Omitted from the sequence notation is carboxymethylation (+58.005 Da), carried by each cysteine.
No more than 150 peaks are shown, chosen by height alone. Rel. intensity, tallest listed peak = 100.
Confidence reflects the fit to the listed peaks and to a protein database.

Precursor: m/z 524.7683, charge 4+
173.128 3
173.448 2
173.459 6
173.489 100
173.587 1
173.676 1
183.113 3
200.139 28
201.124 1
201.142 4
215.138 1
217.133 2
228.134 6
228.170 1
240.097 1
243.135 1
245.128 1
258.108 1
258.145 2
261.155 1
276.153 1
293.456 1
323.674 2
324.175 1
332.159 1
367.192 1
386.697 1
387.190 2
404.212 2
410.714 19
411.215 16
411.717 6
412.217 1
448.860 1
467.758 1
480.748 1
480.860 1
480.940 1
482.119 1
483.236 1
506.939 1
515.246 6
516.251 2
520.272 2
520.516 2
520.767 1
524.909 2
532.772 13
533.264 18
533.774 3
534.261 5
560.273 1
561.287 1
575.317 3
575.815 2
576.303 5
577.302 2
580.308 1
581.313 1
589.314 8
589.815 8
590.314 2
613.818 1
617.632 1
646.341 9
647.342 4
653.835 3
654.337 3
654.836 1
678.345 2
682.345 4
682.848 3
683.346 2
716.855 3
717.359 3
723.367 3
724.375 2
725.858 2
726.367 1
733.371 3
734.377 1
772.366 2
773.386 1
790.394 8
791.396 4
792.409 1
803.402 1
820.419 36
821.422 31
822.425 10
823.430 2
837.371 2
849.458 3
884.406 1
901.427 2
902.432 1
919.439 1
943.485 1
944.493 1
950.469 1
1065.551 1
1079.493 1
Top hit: VKLEQHVDDLEGSLEQEK - high
Modified residues: none
Elemental formula: C89H146N24O34
Calculated mass: 2095.0433 Da
Mass error: +0.4 ppm
Bonds covered: 8 of 17
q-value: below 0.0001
Measured neutral mass: 2095.044 Da
Order not shown by the fragments: V1-K2, L3-D9, L14-E15, E17-K18
Explained peaks: b2+ 228.17, y2-H2O+ 258.15, y2+ 276.15, y5++ 323.67, y5++ 13C 324.18, y6++ 367.19, y7-H2O++ 386.70, y3-NH3+ 387.19, y3+ 404.21, y4-H2O+ 515.25, y4-H2O+ 13C 516.25, parent-NH3++++ 520.52, parent-NH3++++ 13C 520.77, b9++ 532.77, b10-H2O++ 580.31, b10++ 589.31, b10++ 13C 589.82, b10++ 13C2 590.31, y5+ 646.34, y5+ 13C 647.34, b11++ 653.84, b11++ 13C 654.34, b11++ 13C2 654.84, b12++ 682.35, b12++ 13C 682.85, b12++ 13C2 683.35, b13-H2O++ 716.86, b13-H2O++ 13C 717.36, b13++ 725.86, y6+ 733.37, y6+ 13C 734.38, y7+ 790.39, y7+ 13C 791.40, y8-H2O+ 901.43, y8-H2O+ 13C 902.43, y8+ 919.44

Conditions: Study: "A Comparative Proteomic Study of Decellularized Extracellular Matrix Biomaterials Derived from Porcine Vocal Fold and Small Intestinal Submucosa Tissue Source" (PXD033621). organism=Sus scrofa. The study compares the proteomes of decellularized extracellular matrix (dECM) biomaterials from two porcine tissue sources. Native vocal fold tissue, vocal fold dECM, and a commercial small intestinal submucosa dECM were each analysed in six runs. The sample: material: vocal fold; treatment: native (not decellularized). Protein cleavage by trypsin. Instrument = Orbitrap Fusion.